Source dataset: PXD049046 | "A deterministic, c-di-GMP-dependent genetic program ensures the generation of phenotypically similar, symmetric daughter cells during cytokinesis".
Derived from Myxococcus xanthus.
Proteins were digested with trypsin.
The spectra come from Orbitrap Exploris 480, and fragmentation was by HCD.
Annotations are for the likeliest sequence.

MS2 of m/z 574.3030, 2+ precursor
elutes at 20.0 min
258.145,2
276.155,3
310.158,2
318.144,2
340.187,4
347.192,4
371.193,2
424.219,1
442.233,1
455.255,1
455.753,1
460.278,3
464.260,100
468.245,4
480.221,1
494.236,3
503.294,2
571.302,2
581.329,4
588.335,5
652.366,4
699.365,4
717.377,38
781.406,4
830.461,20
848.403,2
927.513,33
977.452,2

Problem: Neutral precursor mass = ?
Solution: 1146.591 Da. Working: subtract the proton mass 1.00728 from the m/z, then multiply by 2.

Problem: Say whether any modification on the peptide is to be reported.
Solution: No, nothing to report.

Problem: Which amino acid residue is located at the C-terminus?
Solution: Residue: lysine (K).

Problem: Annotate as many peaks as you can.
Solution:
276.155 → y2+ +EK
347.192 → y3+ +A
460.278 → y4+ +L
588.335 → y5+ +Q
717.377 → y6+ +E
830.461 → y7+ +I
927.513 → y8+ +P
464.260 → y8++
318.144 → b3+ +GYP
258.145 → y2-H2O+
571.302 → y5-NH3+
699.365 → y6-H2O+
455.255 → y8-H2O++
340.187 → int(PIE)
371.193 → int(IEQ)
468.245 → int(PIEQ)
581.329 → int(PIEQL)
652.366 → int(PIEQLA)
455.753 → y8-H2O++ isotope

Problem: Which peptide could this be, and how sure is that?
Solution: GYPIEQLAEK [99%]

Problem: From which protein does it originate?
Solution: Citrate synthase (HNV28_02075, A0A7Y4IEF4), residues 74 to 83 (not unique: other genes encoding it, 1).

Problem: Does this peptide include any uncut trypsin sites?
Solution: Zero missed sites.

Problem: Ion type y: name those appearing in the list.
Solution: y2, y3, y4, y5, y6, y7 and y8.

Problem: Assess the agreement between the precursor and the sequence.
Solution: The calculated value is m/z 574.3033, and the resulting error is -0.6 ppm.